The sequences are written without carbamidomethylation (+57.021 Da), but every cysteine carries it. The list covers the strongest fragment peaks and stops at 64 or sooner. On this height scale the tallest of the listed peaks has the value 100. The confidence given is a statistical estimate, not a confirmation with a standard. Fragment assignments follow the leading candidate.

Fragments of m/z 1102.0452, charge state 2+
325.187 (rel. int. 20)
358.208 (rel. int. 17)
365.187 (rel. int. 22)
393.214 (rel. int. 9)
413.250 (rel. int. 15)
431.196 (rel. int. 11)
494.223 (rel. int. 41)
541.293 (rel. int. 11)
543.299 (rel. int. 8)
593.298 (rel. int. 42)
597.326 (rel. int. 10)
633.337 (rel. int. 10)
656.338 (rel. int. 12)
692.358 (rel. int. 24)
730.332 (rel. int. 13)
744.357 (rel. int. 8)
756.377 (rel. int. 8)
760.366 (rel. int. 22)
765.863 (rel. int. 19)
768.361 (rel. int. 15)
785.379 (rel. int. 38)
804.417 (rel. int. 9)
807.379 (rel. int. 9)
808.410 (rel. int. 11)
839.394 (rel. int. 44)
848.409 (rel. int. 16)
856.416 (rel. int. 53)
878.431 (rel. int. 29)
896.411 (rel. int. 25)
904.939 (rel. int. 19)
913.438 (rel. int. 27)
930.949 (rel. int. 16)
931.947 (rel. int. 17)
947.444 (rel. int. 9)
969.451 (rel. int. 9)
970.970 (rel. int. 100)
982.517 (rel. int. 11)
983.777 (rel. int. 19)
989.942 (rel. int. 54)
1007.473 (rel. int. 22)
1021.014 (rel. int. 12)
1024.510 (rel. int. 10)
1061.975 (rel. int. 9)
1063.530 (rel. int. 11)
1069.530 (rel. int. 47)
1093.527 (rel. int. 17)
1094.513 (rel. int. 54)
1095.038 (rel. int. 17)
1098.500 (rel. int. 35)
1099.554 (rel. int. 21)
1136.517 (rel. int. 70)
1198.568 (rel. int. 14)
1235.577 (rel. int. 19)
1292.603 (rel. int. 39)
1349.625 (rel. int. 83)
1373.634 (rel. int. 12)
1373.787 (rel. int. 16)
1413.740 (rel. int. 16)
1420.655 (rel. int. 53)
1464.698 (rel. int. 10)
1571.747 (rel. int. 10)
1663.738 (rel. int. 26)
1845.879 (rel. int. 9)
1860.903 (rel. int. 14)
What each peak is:
358.208,y3 +PNK
633.337,y5 +FQ
1464.698,y11
1860.903,y15
930.949,y15++
982.517,b10
1845.879,b16
325.187,b4-H2O
1093.527,parent-NH3++
Matches: {"GVSVPALDKDCLWEFQPNK": "good"}
Modifications: only the fixed ones
Elemental formula: C99H151N25O30S
Error: -0.9 ppm
Share of listed intensity explained: 8%
Bonds covered: 5 of 18
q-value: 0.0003
Protein match: V-type proton ATPase catalytic subunit A (VHA-A, O23654)
Residues: 124-142
Neutral mass: 2202.076 Da
Order not fixed by the main ion series: G1-V4, P5-D8, K9-D10, C11-E14, F15-Q16, P17-K19
Probable co-eluting peptide: LLWENEAGGVEEADVVEM[+15.9949]AK (2+, m/z 1103.02): y3 365.187, y4 494.223, y5 593.298, b5 656.338, y6 692.358, b6 785.379, b7 856.416, y8 878.431, b8 913.438, y9 1007.473, b10 1069.530, y10 1136.517, b11 1198.568, y11 1235.577, y12 1292.603, y13 1349.625, y14 1420.655, y16 1663.738

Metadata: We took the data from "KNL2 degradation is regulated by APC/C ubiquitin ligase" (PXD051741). The specimen is from Arabidopsis thaliana. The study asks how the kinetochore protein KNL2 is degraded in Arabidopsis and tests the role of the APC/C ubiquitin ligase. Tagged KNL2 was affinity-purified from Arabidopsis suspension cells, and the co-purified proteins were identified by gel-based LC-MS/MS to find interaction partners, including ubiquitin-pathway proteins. Digest: trypsin. The data come from maXis.